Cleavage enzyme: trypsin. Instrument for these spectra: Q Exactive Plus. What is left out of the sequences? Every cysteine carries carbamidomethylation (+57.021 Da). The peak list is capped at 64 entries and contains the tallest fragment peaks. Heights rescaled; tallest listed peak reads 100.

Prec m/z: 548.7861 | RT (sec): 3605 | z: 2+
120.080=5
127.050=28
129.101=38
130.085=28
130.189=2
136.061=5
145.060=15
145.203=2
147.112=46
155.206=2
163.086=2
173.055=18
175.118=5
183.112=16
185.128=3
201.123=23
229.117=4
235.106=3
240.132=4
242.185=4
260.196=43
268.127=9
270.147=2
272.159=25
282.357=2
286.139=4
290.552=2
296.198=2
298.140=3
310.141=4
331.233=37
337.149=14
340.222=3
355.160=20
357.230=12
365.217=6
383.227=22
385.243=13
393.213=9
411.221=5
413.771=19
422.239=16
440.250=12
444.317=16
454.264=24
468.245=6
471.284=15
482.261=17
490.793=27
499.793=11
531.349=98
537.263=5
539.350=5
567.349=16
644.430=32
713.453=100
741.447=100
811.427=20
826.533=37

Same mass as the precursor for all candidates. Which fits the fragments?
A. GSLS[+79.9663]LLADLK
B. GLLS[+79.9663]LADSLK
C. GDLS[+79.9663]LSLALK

The answer is C, GDLS[+79.9663]LSLALK. The matched b and y ions number 3 for A, 2 for B and 9 for C.

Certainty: 99%
Fragment matches: y1-H2O 129.101, y1-NH3 130.085, a2 145.060, y1 147.112, b2 173.055, internal LS-H2O 183.112, internal LA 185.128, internal LS 201.123, internal DL 229.117, y2-H2O 242.185, y2 260.196, b3-H2O 268.127, internal SLA 272.159, b3 286.139, y3 331.233, b4-H3PO4 355.160, y7-H3PO4 2+ 357.230, internal LSLA 385.243, y8-H3PO4 2+ 413.771, y4 444.317, b5-H3PO4 468.245, y9-H3PO4 2+ 471.284, p-H3PO4 2+ 499.793, y5 531.349, y6 644.430, y7-H3PO4 713.453, y7 811.427, y8-H3PO4 826.533